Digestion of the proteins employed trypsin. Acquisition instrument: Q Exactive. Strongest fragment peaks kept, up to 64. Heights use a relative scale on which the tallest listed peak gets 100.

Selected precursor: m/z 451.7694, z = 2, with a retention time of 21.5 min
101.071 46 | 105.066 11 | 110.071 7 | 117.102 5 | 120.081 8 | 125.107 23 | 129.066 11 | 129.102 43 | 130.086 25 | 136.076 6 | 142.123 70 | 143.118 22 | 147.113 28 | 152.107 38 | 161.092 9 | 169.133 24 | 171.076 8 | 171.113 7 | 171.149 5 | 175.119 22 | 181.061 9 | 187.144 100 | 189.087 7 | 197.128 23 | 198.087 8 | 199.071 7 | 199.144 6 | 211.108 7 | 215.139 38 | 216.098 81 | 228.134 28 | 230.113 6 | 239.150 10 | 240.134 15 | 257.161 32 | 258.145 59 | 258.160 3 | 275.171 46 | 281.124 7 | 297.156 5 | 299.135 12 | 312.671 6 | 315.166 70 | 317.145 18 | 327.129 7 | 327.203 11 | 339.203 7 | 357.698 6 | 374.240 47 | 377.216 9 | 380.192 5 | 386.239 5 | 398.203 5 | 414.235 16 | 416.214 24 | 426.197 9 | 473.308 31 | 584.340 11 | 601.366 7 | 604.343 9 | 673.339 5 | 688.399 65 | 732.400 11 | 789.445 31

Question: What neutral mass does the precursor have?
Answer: Subtract 1.00728 from the m/z and multiply the result by 2: 901.524 Da.

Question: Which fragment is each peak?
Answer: 147.113 -> y1 +K | 275.171 -> y2 +Q | 374.240 -> y3 +V | 473.308 -> y4 +V | 601.366 -> y5 +Q | 688.399 -> y6 +S | 789.445 -> y7 +T | 215.139 -> b2 +LT | 129.102 -> y1-H2O | 130.086 -> y1-NH3 | 257.161 -> y2-H2O | 258.145 -> y2-NH3 | 584.340 -> y5-NH3 | 197.128 -> b2-H2O | 187.144 -> a2 | 297.156 -> SQV-H2O internal | 299.135 -> TSQ-H2O internal | 315.166 -> SQV internal | 317.145 -> TSQ internal | 327.203 -> QVV internal | 414.235 -> SQVV internal | 416.214 -> TSQV internal | 101.071 -> Imm-Q

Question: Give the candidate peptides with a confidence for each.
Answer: LTSQVVQK
P(correct): 0.99
Lower-ranked matches: n/a

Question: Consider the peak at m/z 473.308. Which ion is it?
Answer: m/z 473.308 is due to y4, that is, the last 4 residues (VVQK), charge 1+.

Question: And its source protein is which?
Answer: General secretion pathway protein D (Synpcc7942_2450, Q31KD9), residues 589 to 596 (not unique: other genes encoding it, 1).

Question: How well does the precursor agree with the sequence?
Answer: Expected m/z 451.7689; deviation +1.1 ppm.

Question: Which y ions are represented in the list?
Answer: y1, y2, y3, y4, y5, y6 and y7.